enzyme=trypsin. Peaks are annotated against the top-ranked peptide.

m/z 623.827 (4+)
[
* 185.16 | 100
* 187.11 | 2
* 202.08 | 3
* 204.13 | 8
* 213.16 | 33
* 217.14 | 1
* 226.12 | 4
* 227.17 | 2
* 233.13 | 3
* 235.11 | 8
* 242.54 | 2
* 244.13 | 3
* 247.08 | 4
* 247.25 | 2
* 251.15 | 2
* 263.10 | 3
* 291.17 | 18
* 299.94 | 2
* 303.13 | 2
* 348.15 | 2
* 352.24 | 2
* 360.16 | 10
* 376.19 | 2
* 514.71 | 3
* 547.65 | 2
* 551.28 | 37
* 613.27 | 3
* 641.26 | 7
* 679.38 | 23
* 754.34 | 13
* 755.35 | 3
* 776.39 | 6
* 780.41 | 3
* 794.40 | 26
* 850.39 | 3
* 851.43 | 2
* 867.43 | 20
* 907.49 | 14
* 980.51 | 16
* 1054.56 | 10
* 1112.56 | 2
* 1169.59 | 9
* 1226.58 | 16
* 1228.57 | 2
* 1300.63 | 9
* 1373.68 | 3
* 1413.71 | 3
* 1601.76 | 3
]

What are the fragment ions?
y2 at 204.13, y3 at 291.17, y5 at 551.28, y6 at 679.38, y7 at 794.40, y8 at 907.49, y9 at 1054.56, y10 at 1169.59, y11 at 1300.63, y12 at 1413.71, b2 at 213.16, y2-NH3 at 187.11, y7-H2O at 776.39, y17-H2O 2+ at 980.51, a2 at 185.16, SN internal at 202.08, LL internal at 227.17, DF-CO internal at 235.11, DK internal at 244.13, MD internal at 247.08, HL internal at 251.15, DF internal at 263.10, TSN internal at 303.13, PYS internal at 348.15, LMD internal at 360.16, DFL internal at 376.19

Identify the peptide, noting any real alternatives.
LVSGGTSNHLLLMDFLDKPYSGK [99%]

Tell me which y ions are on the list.
y2, y3, y5, y6, y7, y8, y9, y10, y11 and y12.